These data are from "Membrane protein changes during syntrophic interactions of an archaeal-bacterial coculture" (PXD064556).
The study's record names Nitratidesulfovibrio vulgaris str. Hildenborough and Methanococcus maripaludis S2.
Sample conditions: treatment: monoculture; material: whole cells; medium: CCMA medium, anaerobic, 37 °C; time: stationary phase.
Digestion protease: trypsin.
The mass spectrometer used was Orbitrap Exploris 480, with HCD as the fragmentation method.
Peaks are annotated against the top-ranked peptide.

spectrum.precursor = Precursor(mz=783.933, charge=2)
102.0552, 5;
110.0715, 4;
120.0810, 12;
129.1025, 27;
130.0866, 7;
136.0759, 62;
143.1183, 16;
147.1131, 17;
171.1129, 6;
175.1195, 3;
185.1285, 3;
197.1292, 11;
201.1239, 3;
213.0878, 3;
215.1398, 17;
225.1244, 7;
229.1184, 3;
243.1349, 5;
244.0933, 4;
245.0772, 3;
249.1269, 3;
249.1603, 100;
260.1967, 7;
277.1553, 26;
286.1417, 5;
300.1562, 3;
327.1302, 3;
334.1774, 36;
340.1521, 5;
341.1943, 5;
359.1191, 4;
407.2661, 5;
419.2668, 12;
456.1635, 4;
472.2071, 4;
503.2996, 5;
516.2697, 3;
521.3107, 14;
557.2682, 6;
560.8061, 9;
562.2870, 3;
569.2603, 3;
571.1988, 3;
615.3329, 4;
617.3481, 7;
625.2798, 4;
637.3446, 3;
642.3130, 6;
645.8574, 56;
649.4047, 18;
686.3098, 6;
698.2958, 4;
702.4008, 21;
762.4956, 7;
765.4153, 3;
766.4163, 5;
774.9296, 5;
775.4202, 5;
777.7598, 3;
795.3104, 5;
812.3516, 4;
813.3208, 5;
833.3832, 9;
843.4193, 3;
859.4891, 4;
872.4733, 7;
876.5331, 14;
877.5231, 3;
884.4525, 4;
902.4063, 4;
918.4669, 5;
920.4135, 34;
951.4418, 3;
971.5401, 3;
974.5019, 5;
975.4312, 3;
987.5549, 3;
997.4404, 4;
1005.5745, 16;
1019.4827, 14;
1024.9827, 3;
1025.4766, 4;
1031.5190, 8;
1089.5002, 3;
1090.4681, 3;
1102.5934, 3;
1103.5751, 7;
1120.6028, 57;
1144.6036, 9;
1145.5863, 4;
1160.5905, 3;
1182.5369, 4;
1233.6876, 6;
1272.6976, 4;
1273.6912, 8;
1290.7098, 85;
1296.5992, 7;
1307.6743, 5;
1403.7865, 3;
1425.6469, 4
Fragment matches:
m/z 147.1131: y1 +K
m/z 260.1967: y2 +L
m/z 407.2661: y3 +F
m/z 521.3107: y4 +N
m/z 649.4047: y5 +K
m/z 762.4956: y6 +I
m/z 876.5331: y7 +N
m/z 1005.5745: y8 +E
m/z 1120.6028: y9 +D
m/z 560.8061: y9++
m/z 1233.6876: y10 +I
m/z 617.3481: y10++
m/z 1290.7098: y11 +G
m/z 645.8574: y11++
m/z 1403.7865: y12 +I
m/z 702.4008: y12++
m/z 277.1553: b2 +YI
m/z 334.1774: b3 +G
m/z 562.2870: b5 +ID
m/z 918.4669: b8 +ENI
m/z 1160.5905: b10 +KN
m/z 1307.6743: b11 +F
m/z 129.1025: y1-H2O
m/z 130.0866: y1-NH3
m/z 503.2996: y4-H2O
m/z 1102.5934: y9-H2O
m/z 1103.5751: y9-NH3
m/z 1272.6976: y11-H2O
m/z 1273.6912: y11-NH3
m/z 637.3446: y11-NH3++
m/z 249.1603: a2
m/z 774.9296: precursor-H2O++
m/z 775.4202: precursor-NH3++
m/z 143.1183: IG-CO internal
m/z 171.1129: IG internal
m/z 201.1239: ID-CO internal
m/z 229.1184: ID internal
m/z 244.0933: EN internal
m/z 245.0772: DE internal
m/z 286.1417: GID internal
m/z 359.1191: DEN internal
m/z 472.2071: IDEN internal
m/z 102.0552: imm. E
m/z 120.0810: imm. F
m/z 136.0759: imm. Y
Proposed peptides:
  YIGIDENIKNFLK 99%
Chemical formula: C73H115N17O21
Intensity explained: 70%
Bonds covered: 12 of 12
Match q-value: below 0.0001
Protein: Metallo-beta-lactamase domain-containing protein (MMP0581, Q6LZP3)
Protein positions: 103-115
Probably mixed in: EIDPDNELENYVSFETDGHK, charge 3, m/z 784.35; its peaks: b2 243.1349, y3 341.1943, y5 557.2682, y6 686.3098, y7 833.3832, y8 920.4135, y9 1019.4827